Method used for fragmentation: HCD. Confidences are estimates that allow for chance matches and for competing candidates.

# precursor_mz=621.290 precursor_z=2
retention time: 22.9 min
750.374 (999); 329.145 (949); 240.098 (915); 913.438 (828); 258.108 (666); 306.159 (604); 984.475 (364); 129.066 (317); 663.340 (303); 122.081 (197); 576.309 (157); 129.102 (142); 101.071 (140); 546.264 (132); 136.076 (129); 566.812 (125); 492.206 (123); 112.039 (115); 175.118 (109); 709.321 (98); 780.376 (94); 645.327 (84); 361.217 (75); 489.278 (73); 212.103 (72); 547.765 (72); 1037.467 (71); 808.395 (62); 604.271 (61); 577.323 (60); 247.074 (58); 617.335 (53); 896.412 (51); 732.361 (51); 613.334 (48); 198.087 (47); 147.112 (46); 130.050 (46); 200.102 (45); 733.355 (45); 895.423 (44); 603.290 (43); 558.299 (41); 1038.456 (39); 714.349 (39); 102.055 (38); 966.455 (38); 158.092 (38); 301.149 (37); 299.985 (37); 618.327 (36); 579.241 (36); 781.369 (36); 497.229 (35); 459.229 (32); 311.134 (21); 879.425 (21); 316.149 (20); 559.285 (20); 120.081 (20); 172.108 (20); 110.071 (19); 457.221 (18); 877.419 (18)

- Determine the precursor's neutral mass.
  1240.565 Da, the result of (m/z minus 1.00728) times 2.

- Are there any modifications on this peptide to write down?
  Yes, it carries acetylation on the N-terminus.

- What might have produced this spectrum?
  [+42.0106]-SQAYSSSQRVS (0.99)

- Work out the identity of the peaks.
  {"Imm-Q": 101.071, "a1": 102.055, "b1": 130.050, "Imm-Y": 136.076, "internal QA-CO": 172.108, "internal QA": 200.102, "b2-H2O": 240.098, "b2": 258.108, "a3": 301.149, "b3-H2O": 311.134, "b3": 329.145, "y3": 361.217, "y8 2+": 457.221, "internal SSQR": 459.229, "y4": 489.278, "b4": 492.206, "y10-H2O 2+": 547.765, "y5-H2O": 558.299, "y5-NH3": 559.285, "y5": 576.309, "b5": 579.241, "y6-H2O": 645.327, "y6": 663.340, "y7-H2O": 732.361, "y7": 750.374, "y8-H2O": 895.423, "y8-NH3": 896.412, "y8": 913.438, "y9-H2O": 966.455, "y9": 984.475, "b9": 1037.467}

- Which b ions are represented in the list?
  b1, b2, b3, b4, b5 and b9.